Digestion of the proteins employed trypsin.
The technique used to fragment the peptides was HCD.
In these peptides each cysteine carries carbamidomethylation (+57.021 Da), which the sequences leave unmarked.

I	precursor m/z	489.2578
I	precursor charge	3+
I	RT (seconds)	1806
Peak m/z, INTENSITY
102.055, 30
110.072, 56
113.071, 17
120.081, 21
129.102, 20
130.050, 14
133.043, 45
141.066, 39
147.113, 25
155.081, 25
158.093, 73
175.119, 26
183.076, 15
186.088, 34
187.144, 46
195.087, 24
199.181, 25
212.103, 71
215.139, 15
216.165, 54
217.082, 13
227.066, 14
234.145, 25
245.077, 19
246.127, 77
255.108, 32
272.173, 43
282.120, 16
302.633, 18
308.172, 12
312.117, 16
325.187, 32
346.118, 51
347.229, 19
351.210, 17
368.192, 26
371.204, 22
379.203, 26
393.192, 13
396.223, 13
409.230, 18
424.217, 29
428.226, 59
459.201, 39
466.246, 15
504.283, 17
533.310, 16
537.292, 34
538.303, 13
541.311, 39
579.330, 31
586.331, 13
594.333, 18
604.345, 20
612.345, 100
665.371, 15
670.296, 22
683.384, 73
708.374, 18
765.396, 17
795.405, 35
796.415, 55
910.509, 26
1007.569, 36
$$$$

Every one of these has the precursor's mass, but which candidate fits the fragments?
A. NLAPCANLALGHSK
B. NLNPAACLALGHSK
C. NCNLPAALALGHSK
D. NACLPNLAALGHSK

Answer: D
Tally of matched b and y ions: 8 for A, 6 for B, 7 for C and 14 for D.

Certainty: very strong, 99%
Marked peaks: 110.072 = Imm-H | 129.102 = y1-H2O+ | 133.043 = Imm-C(cam) | 147.113 = y1+ | 158.093 = a2+ | 186.088 = b2+ | 234.145 = y2+ | 282.120 = internal GHS | 308.172 = internal LGH | 325.187 = internal LPN | 346.118 = b3+ | 371.204 = y3+ | 396.223 = internal PNLA | 428.226 = y4+ | 459.201 = b4+ | 504.283 = y10++ | 541.311 = y5+ | 594.333 = y6-H2O+ | 612.345 = y6+ | 665.371 = y7-H2O+ | 670.296 = b6+ | 683.384 = y7+ | 910.509 = y9+ | 1007.569 = y10+